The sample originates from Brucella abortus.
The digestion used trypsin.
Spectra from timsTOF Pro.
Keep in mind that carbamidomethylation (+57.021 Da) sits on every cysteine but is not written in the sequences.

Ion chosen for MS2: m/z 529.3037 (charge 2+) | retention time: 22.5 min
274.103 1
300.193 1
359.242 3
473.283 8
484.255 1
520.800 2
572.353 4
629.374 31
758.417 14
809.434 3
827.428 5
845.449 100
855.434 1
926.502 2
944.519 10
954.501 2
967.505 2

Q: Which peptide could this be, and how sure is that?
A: IVSEGVNALR (confidence 99%)

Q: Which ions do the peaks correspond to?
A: 274.103 (SEG internal), 300.193 (b3), 359.242 (y3), 473.283 (y4), 572.353 (y5), 629.374 (y6), 758.417 (y7), 845.449 (y8), 926.502 (y9-18), 944.519 (y9)

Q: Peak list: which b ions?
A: b3.